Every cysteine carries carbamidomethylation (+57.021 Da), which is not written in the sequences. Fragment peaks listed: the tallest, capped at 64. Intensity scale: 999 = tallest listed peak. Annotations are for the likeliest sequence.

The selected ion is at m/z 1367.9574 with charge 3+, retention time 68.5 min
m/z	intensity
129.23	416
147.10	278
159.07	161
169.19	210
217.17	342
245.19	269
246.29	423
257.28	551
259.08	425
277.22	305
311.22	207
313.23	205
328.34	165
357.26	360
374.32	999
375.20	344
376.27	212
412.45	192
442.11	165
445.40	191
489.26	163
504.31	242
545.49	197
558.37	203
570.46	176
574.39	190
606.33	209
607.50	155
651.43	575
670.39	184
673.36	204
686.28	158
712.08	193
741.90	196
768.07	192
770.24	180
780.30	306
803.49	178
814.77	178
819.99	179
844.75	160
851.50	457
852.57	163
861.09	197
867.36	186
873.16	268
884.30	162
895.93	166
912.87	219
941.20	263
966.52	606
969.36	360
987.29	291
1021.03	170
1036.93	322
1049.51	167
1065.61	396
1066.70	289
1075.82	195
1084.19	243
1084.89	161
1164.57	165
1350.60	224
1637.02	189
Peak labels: 147.10 is y1+, 246.29 is y2+, 504.31 is y4+, 651.43 is y5+, 780.30 is y6+, 851.50 is y7+, 966.52 is y8+, 1065.61 is y9+, 1164.57 is y10+, 1084.19 is y20++, 245.19 is b2+, 374.32 is b3+, 558.37 is b5+, 686.28 is b6+, 768.07 is b13++, 803.49 is b14++, 1084.89 is b31+++, 129.23 is y1-H2O+, 217.17 is a2+, 357.26 is y3-H2O+ or b3-NH3+, 852.57 is y7+ 13C, 1066.70 is y9+ 13C
Candidates, best first:
1) LMEIAQQQHAQQQAGSADASANN(+0.98)AKDDDVVDAEFEEVK, 0.40
2) LMEIAQQQHAQQQAGSADASAN(+0.98)NAKDDDVVDAEFEEVK, 0.30
3) another sequence or form, 0.30
These differ only in where the modification sits.
Neutral mass: 4100.850 Da

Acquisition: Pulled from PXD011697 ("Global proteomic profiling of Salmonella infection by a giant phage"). Experimental condition: organism: Salmonella enterica serovar Typhimurium; material: cells; medium: M9CA medium with glucose. Digestion was done with trypsin. Which instrument? Orbitrap Fusion Lumos. Fragment masses are of low resolution, good to about 0.5 m/z.